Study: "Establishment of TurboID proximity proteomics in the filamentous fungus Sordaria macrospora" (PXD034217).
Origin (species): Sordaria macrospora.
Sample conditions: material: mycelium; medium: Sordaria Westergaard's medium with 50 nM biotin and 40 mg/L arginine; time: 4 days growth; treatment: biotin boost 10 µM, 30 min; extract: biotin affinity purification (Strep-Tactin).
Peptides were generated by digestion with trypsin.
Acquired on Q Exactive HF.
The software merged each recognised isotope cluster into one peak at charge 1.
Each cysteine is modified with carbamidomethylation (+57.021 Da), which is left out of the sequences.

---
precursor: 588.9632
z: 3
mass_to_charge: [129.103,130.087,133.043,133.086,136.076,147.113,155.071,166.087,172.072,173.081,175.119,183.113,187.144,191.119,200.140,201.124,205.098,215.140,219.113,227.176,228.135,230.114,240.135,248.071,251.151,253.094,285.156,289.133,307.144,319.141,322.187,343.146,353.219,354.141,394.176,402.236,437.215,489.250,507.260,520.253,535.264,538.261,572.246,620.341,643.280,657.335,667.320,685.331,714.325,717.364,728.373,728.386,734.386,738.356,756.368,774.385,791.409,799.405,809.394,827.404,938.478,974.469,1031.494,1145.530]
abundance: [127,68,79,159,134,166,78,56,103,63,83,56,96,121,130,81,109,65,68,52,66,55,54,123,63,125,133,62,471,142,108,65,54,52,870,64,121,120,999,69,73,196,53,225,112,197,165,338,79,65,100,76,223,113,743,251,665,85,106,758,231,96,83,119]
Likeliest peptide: ALHDTFAAFGNILSCK
Reliability: firm, 99%
Could also be: none
Modifications: only the fixed ones
Formula: C79H121N21O23S
Mass error: +0.7 ppm
Bonds covered: 13 of 15
Source protein: Polyadenylate-binding protein (SMACR_03445, A0A8S8ZXM2)
Protein positions: 164-179
Species: Sordaria macrospora
Neutral mass: 1763.868 Da
Order not fixed by the main ion series: A1-H3
Labelled peaks:
m/z 129.103: y1-H2O+
m/z 130.087: y1-NH3+
m/z 133.043: imm C(cam)
m/z 147.113: y1+
m/z 172.072: int. GN
m/z 183.113: int. LS-H2O
m/z 200.140: int. NI-CO
m/z 201.124: int. LS
m/z 205.098: int. FG
m/z 219.113: b4++
m/z 227.176: int. IL
m/z 228.135: int. NI
m/z 248.071: int. SC
m/z 251.151: int. LH
m/z 253.094: int. HD
m/z 285.156: int. GNI
m/z 289.133: y2-H2O+
m/z 307.144: y2+
m/z 319.141: int. FGN
m/z 322.187: b3+
m/z 354.141: int. HDT
m/z 394.176: y3+
m/z 437.215: b4+
m/z 489.250: y4-H2O+
m/z 507.260: y4+
m/z 520.253: b5-H2O+
m/z 538.261: b5+
m/z 620.341: y5+
m/z 657.335: a6+
m/z 667.320: b6-H2O+
m/z 685.331: b6+
m/z 717.364: y6-NH3+
m/z 728.373: a7+
m/z 734.386: y6+
m/z 738.356: b7-H2O+
m/z 756.368: b7+
m/z 774.385: y7-NH3+
m/z 791.409: y7+
m/z 799.405: a8+
m/z 809.394: b8-H2O+
m/z 827.404: b8+
m/z 938.478: y8+
m/z 974.469: b9+
m/z 1031.494: b10+
m/z 1145.530: b11+